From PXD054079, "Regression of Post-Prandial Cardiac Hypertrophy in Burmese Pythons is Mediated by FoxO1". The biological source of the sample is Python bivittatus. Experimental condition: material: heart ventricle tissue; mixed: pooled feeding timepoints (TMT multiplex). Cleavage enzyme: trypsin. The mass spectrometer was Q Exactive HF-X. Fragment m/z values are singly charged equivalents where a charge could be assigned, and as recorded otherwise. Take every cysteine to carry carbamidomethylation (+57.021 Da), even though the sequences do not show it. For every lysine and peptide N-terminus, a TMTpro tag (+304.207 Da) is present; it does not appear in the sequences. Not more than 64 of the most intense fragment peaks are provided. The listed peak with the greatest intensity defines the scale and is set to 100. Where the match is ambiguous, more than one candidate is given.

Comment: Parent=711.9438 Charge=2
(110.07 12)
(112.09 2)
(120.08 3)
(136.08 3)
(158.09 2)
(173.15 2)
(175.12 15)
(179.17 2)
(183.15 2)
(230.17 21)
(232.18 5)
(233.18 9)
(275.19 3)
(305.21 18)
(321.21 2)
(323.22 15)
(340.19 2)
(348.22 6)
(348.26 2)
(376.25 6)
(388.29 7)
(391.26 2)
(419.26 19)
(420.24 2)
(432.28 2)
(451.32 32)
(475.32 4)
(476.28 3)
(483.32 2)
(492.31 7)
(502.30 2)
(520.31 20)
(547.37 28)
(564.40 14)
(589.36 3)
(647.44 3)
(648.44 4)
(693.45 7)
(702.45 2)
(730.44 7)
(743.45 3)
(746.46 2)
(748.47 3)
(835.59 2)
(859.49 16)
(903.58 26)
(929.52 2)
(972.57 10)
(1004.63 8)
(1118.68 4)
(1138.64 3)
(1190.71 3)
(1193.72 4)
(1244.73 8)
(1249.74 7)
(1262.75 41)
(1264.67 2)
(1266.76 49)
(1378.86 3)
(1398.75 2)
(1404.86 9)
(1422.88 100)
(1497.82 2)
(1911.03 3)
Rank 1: NTPLELK
Estimated confidence: near certain, 99%
PTMs: only the fixed ones
Molecular formula: C52[13C]14H113N11[15N]4O18
Mass error: -0.6 ppm
Explained intensity: 48%
Cleavages seen: 5 of 6
Precursor neutral mass: 1421.873 Da
Residues whose order the peaks leave open: P3-L4
Peak identities: cleaved tag 305.21, PLE internal 340.19, a1 391.26, b1 419.26, y1 451.32, a2 492.31, b2-H2O 502.30, b2 520.31, y2 564.40, a3 589.36, y3 693.45, a4 702.45, b4 730.44, b5 859.49, y5 903.58, b6 972.57, y6 1004.63, precursor 1422.88